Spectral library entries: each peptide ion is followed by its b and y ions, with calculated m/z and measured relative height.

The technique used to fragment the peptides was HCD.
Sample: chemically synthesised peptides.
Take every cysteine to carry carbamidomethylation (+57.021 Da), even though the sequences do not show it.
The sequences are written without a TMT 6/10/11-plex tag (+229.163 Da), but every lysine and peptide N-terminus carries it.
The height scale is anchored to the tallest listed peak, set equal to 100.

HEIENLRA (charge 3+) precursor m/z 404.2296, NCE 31
[184.118, 18] (b1++)
[246.156, 5] (y2)
[248.639, 31] (b2++)
[305.182, 4] (b3++)
[359.240, 13] (y3)
[367.229, 90] (b1)
[369.703, 4] (b4++)
[473.283, 46] (y4)
[496.272, 100] (b2)
[602.326, 94] (y5)
[609.356, 9] (b3)
[715.410, 22] (y6)
[738.398, 4] (b4)
[844.452, 5] (y7)

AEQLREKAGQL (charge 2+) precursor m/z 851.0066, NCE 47
[301.207, 64] (b1)
[414.250, 3] (b5++)
[430.250, 100] (b2)
[558.308, 94] (b3)
[657.401, 4] (b7++)
[671.393, 36] (b4)
[721.430, 4] (b9++)
[745.477, 13] (y5)
[785.459, 29] (b10++)
[827.494, 10] (b5)
[874.520, 11] (y6)
[956.536, 19] (b6)
[1030.621, 4] (y7)
[1271.763, 4] (y9)

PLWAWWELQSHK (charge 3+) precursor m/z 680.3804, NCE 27
[257.171, 46] (y2++)
[300.687, 41] (y3++)
[364.716, 33] (y4++)
[376.276, 58] (y1)
[421.258, 100] (y5++)
[485.780, 19] (y6++)
[513.335, 80] (y2)
[578.819, 15] (y7++)
[600.367, 94] (y3)
[626.386, 14] (b3)
[671.859, 25] (y8++)
[697.423, 40] (b4)
[707.377, 15] (y9++)
[728.425, 57] (y4)
[800.417, 13] (y10++)
[841.509, 29] (y5)
[883.503, 93] (b5)
[970.552, 16] (y6)
[1069.582, 24] (b6)
[1198.625, 42] (b7)
[1311.709, 13] (b8)